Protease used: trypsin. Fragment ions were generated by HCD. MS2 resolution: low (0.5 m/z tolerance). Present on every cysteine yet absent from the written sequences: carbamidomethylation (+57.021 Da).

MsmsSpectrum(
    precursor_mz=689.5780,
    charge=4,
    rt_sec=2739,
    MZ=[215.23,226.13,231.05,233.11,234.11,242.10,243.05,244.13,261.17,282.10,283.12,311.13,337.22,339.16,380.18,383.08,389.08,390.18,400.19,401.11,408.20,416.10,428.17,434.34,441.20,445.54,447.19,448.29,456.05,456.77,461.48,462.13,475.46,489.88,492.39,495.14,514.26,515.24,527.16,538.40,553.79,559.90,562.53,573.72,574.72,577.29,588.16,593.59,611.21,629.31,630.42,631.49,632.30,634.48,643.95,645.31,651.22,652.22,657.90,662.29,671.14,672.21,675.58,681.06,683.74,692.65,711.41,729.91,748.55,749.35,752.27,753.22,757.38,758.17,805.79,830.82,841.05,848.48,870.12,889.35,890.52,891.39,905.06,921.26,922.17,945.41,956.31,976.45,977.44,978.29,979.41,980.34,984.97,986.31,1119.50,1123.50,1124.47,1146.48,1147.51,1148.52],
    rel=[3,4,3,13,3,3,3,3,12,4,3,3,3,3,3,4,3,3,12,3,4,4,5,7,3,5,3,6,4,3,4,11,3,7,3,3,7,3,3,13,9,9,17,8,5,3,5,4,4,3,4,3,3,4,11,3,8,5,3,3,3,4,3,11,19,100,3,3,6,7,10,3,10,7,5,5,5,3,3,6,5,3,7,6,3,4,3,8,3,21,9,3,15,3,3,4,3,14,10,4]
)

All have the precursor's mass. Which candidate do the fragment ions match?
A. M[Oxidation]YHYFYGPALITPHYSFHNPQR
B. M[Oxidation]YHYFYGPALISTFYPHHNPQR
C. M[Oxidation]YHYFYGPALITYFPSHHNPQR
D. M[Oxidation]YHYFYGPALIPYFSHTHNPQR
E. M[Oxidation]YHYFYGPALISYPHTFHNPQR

Choice D (M[Oxidation]YHYFYGPALIPYFSHTHNPQR).

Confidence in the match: very strong
Annotation:
400.19	y3
514.26	y4
651.22	y5
752.27	y6
976.45	y8
1123.50	y9
562.53	y9++
643.95	y10++
692.65	y11++
462.13	y11+++
311.13	b2
611.21	b4
921.26	b6
978.29	b7
538.40	b8++
1146.48	b9
573.72	b9++
683.74	y11-NH3++ or y11-H2O++
401.11	y3 13C
515.24	y4 13C
753.22	y6 13C
922.17	b6 13C
977.44	y8 13C
979.41	b7 13C
1124.47	y9 13C
1147.51	b9 13C